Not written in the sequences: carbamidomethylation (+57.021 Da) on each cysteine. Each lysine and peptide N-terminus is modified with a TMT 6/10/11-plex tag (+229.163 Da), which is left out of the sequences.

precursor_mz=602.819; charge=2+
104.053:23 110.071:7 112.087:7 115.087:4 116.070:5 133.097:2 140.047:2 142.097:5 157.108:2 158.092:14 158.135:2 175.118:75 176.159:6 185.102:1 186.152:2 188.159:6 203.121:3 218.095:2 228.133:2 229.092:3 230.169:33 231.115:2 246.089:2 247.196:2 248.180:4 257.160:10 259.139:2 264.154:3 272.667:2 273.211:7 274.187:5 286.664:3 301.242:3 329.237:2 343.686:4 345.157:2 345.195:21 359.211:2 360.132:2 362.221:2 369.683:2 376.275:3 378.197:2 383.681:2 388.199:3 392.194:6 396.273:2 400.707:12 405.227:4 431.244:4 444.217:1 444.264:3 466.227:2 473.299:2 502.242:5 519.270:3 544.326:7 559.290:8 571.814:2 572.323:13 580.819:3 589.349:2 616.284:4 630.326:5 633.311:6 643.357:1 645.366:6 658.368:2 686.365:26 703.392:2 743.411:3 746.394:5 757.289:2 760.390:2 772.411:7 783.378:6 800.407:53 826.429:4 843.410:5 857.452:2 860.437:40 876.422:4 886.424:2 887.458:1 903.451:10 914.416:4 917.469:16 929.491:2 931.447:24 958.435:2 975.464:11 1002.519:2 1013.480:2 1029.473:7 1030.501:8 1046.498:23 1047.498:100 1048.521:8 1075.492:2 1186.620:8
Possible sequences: {"DNLNNMVR": 0.99}
Mods: only the fixed ones
Molecular formula: C46[13C]4H86N15[15N]O16S
Backbone bonds with an ion: 7 of 7
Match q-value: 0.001
Taxon: Nematostella vectensis
Neutral mass: 1203.623 Da
Order not shown by the fragments: none
Fragment ions: 175.12 -> y1, 800.41 -> b5, 860.44 -> y7, 230.17 -> whole tag, 686.37 -> b4, 931.45 -> b6, 104.05 -> imm M, 345.20 -> b1, 158.09 -> y1-NH3, 572.32 -> b3, 903.45 -> a6, 257.16 -> y2-NH3, 112.09 -> imm R-NH3, 544.33 -> a3, 772.41 -> a5, 783.38 -> b5-NH3, 633.31 -> y5, 502.24 -> y4-NH3, 746.39 -> y6, 843.41 -> y7-NH3, 274.19 -> y2, 616.28 -> y5-NH3, 405.23 -> y3, 914.42 -> b6-NH3, 431.24 -> a2, 519.27 -> y4, 229.09 -> int NN, 203.12 -> int MV-CO, 388.20 -> y3-NH3, 658.37 -> a4, 360.13 -> int NNM, 246.09 -> int NM, 228.13 -> int NL, 1013.48 -> b7-NH3, 218.10 -> int NM-CO, 231.12 -> int MV, 157.11 -> y1-H2O, 345.16 -> int NMV

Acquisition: This sample is of Nematostella vectensis origin. Proteolysis: trypsin. Recorded on Q Exactive.